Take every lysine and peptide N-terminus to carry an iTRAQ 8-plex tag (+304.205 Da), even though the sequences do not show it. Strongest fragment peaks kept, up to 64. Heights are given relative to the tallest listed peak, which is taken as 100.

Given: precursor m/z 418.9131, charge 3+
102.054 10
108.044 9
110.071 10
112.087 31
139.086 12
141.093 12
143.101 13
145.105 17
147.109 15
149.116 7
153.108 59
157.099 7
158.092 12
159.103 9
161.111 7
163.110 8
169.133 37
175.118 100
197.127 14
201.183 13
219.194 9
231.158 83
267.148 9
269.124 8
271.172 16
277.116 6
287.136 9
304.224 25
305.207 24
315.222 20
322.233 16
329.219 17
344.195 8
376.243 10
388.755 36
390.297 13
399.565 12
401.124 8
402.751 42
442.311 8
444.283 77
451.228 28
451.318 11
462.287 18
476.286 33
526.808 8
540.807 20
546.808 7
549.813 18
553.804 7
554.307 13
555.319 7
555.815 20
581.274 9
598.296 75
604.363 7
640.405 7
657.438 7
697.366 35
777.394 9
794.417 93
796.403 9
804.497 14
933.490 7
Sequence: RPVFFER
Posterior probability: 0.99
Lower-ranked matches: n/a
Theoretical neutral mass: 1253.7187 Da; Explained intensity: 54%; Bonds covered: 6 of 6; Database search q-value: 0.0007; Neutral mass: 1253.717 Da
Peak assignments: y1 (175.118), y6 (794.417), b1^2 (231.158), y4 (598.296), b4^2 (402.751), PV-CO internal (169.133), y5 (697.366), b5^2 (476.286), immonium R-NH3 (112.087), y3 (451.228), b6^2 (540.807), b3^2 (329.219), b2-NH3^2 (271.172), PV internal (197.127), b4 (804.497), y1-NH3 (158.092), immonium E (102.054), y2-NH3 (287.136), y4-NH3 (581.274), y6-NH3 (777.394), PVF internal (344.195), b3 (657.438), b3-NH3 (640.405), FE internal (277.116)

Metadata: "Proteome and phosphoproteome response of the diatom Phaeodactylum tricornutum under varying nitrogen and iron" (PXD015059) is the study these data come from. The sample derives from Phaeodactylum tricornutum. Experimental condition: material: cells. Protein digestion was performed with trypsin. Measured on LTQ Orbitrap Velos.